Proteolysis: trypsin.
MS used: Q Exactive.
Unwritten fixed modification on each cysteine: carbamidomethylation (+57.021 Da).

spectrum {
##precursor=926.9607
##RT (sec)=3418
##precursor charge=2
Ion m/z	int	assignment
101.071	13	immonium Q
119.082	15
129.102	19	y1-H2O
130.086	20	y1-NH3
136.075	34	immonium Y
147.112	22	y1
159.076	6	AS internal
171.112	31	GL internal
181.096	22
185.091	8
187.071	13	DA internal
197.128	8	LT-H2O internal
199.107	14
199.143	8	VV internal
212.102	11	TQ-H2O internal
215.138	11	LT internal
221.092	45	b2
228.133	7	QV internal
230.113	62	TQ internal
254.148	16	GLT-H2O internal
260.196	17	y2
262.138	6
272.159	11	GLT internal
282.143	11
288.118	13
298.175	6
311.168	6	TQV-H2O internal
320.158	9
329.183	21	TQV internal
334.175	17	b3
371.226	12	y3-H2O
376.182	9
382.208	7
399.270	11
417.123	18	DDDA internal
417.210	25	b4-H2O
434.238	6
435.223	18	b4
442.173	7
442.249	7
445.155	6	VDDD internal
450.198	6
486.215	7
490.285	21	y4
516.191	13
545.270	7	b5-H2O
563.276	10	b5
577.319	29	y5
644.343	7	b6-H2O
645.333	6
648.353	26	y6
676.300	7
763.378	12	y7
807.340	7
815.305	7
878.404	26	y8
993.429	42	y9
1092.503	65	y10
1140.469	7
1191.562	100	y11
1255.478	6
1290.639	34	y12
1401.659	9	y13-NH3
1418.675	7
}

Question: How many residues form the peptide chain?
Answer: Number of residues: 17.

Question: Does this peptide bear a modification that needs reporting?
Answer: No, there is none to report.

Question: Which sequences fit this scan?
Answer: YGLTQVVVDDDASTELK
Confidence: 99%

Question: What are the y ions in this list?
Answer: y1, y2, y4, y5, y6, y7, y8, y9, y10, y11 and y12.

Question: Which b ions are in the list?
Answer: b2, b3, b4 and b5.

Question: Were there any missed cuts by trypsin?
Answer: Missed sites: 0.